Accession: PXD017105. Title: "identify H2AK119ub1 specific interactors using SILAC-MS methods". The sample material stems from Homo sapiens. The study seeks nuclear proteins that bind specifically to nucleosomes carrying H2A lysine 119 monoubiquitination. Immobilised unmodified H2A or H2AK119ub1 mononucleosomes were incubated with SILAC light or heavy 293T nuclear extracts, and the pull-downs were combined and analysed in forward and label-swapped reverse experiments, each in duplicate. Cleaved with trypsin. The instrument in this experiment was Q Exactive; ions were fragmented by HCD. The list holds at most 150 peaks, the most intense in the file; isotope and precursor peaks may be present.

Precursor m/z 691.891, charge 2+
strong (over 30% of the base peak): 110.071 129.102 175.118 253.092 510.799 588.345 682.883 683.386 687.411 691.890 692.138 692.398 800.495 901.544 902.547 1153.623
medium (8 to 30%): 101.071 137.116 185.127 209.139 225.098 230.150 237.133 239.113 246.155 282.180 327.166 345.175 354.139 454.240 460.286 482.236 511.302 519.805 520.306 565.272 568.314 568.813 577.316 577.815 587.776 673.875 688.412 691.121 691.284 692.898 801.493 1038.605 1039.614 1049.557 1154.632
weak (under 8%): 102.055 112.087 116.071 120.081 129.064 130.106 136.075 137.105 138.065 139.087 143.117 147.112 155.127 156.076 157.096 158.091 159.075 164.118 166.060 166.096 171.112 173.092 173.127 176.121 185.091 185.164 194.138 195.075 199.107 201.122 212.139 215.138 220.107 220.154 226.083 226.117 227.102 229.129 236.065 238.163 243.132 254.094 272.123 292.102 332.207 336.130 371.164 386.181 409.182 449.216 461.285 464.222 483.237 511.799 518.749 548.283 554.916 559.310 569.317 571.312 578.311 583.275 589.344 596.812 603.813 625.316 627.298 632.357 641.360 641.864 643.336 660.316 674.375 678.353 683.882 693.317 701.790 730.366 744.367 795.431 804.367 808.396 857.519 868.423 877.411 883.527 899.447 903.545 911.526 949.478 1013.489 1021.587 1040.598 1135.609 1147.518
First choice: TKDHTLVQTIAR [0.99]
Modifications: none
Elemental formula: C59H103N19O19
Matched intensity: 70%
From protein: Ribosomal RNA processing protein 1 homolog B (RRP1B, Q14684)
Protein positions: 203-214
Organism: Homo sapiens
Observed mass: 1381.767 Da
Order not shown by the fragments: T9-I10
Fragment ions: 175.12 y1; 246.16 y2; 460.29 y4; 588.35 y5; 687.41 y6; 800.50 y7; 901.54 y8; 1038.61 y9; 519.81 y9 2+; 1153.62 y10; 577.32 y10 2+; 641.36 y11 2+; 230.15 b2; 345.18 b3; 482.24 b4; 583.28 b5; 795.43 b7; 158.09 y1-NH3; 229.13 y2-NH3; 571.31 y5-NH3; 883.53 y8-H2O; 1021.59 y9-NH3; 510.80 y9-H2O 2+; 1135.61 y10-H2O; 568.31 y10-H2O 2+; 632.36 y11-H2O 2+; 212.14 b2-H2O; 327.17 b3-H2O; 464.22 b4-H2O; 565.27 b5-H2O; 678.35 b6-H2O; 454.24 a4; 682.88 parent-H2O 2+; 691.89 parent 2+; 185.13 int IA; 215.14 int TL; 225.10 int DH-CO; 239.11 int HT; 253.09 int DH; 336.13 int DHT-H2O; 354.14 int DHT; 101.07 immonium Q; 110.07 immonium H; 112.09 immonium R-NH3; 176.12 y1 isotope; 254.09 int DH isotope; 461.29 y4 isotope; 483.24 b4 isotope; 511.30 y9-H2O 2+ isotope; 511.80 y9-H2O 2+ 2nd isotope; 520.31 y9 2+ isotope; 568.81 y10-H2O 2+ isotope; 569.32 y10-H2O 2+ 2nd isotope; 577.82 y10 2+ isotope; 578.31 y10 2+ 2nd isotope; 589.34 y5 isotope; 641.86 y11 2+ isotope; 683.39 parent-H2O 2+ isotope; 683.88 parent-H2O 2+ 2nd isotope; 688.41 y6 isotope; 692.40 parent 2+ isotope; 692.90 parent 2+ 2nd isotope; 801.49 y7 isotope; 902.55 y8 isotope; 903.55 y8 2nd isotope; 1039.61 y9 isotope; 1154.63 y10 isotope